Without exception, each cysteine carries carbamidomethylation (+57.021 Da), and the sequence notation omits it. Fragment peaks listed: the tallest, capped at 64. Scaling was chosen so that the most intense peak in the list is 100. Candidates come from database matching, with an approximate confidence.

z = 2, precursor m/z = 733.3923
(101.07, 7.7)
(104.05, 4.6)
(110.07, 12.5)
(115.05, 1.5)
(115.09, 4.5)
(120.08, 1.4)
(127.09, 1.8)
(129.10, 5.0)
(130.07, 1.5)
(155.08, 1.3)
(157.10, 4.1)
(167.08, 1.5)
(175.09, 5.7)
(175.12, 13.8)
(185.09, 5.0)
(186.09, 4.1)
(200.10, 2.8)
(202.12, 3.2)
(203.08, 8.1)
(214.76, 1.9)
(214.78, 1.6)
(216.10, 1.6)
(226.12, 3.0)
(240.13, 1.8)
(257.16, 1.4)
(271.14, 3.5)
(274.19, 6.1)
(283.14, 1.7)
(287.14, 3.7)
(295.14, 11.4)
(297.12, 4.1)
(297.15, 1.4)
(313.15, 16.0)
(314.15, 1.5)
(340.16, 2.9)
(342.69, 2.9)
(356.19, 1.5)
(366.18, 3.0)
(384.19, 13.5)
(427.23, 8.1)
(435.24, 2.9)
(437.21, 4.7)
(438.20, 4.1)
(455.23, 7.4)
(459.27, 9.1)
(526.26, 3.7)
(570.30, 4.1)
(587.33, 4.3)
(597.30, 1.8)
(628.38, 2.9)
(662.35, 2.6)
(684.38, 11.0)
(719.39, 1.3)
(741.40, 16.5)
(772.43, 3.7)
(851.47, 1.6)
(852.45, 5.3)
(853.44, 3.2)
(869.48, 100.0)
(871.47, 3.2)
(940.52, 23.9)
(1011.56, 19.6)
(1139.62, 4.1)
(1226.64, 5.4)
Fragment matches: {"175.12": "y1 +R", "274.19": "y2 +V", "628.38": "y6", "772.43": "y8 +GS", "869.48": "y9 +P", "435.24": "y9++", "940.52": "y10 +A", "1011.56": "y11 +A", "1139.62": "y12 +Q", "570.30": "y12++", "1226.64": "y13 +S", "662.35": "y14++ +P", "240.13": "b3 +AAP", "455.23": "b5 +SQ", "526.26": "b6 +A", "597.30": "b7 +A", "257.16": "y2-NH3", "851.47": "y9-H2O", "852.45": "y9-NH3", "437.21": "b5-H2O", "438.20": "b5-NH3", "115.09": "a2", "427.23": "a5", "127.09": "int. PG-CO", "155.08": "int. PG", "157.10": "int. PS-CO", "167.08": "int. PS-H2O", "185.09": "int. PS", "200.10": "int. QA", "216.10": "int. SQ", "226.12": "int. APG", "271.14": "int. QAA", "287.14": "int. SQA", "295.14": "int. PSQ-H2O", "297.15": "int. AAPG", "313.15": "int. PSQ", "384.19": "int. APSQ", "101.07": "imm Q"}
Sequence: AAPSQAAPGSGPVTVR
Confidence in the match: 99%
Lower-ranked matches: none
Modified residues: none; Chemical formula: C62H104N20O21; Mass error: +1.1 ppm; Matched intensity: 73%; Bonds covered: 10 of 15; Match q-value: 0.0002; Protein: Uncharacterized protein (DPMN_118122, A0A9D4JN80); Location: 1048-1063; Observed mass: 1464.770 Da; Order taken from the database: G9-S10, G11-T14
Probably co-isolated: MAM(+15.99)SADMAGGSGGGQQGPQGQVR (3+), giving b2 203.08, y4 459.27, y5 587.33, y6 684.38, y7 741.40

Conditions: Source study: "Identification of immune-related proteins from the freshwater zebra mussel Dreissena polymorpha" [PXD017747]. The sample was sourced from Dreissena polymorpha. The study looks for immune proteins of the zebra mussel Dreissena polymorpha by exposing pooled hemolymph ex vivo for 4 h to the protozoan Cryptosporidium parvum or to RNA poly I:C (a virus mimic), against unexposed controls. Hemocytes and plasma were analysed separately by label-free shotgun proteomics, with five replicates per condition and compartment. The peptides result from digestion with trypsin. For these measurements the instrument was Q Exactive HF.